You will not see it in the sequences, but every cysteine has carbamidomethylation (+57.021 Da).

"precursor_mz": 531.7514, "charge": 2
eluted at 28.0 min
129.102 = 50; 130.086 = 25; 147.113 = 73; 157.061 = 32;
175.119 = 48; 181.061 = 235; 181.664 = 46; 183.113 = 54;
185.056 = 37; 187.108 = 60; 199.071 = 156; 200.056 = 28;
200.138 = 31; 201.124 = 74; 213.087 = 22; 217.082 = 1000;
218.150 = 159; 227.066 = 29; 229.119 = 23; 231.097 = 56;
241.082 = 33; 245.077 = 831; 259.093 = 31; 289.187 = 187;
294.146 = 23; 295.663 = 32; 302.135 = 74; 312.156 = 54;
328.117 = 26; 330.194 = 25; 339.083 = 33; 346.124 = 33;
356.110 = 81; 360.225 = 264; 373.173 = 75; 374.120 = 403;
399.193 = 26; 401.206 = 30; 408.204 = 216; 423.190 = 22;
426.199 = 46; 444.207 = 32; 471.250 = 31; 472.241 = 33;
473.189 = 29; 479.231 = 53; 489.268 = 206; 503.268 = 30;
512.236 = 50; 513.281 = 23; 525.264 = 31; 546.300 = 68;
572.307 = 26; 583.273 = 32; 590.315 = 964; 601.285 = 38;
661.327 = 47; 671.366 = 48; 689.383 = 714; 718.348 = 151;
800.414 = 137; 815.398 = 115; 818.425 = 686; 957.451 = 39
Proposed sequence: DEEVTEAAAK
Confidence: secure, 99%
Close rivals: none
Modifications: none
Calculated monoisotopic mass: 1061.4877 Da
Bonds covered: 8 of 9
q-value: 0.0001
Organism: Mycobacterium tuberculosis
Interpreted peaks:
a2 217.082
y6 590.315
b2 245.077
y7 689.383
y8 818.425
b3 374.120
y4 360.225
y5 489.268
y3 289.187
y2 218.150
y8-H2O 800.414
b3-H2O 356.110
int. TEAA 373.173
y2-NH3 201.124
int. TEA 302.135
y1 147.113
int. TE 231.097
y1-H2O 129.102
y7-H2O 671.366
a3 346.124
int. EE-H2O 241.082
y5-NH3 472.241
y6^2 295.663
y2-H2O 200.138
int. EE 259.093
y8-NH3^2 401.206
b4 473.189
b2-H2O 227.066
y6-H2O 572.307
y1-NH3 130.086
int. EV 229.119
int. TE-H2O 213.087
Another precursor seems to contribute: MDPGDSGQVR, 2+, precursor 531.24. Ions: y1 175.119, y5 546.300, y6 661.327, y7 718.348, y8 815.398

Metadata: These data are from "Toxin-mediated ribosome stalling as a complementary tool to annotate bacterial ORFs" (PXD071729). The sample comes from Mycobacterium tuberculosis H37Rv. Proteins were subjected to digestion with trypsin. What were the spectra measured on? Orbitrap Eclipse.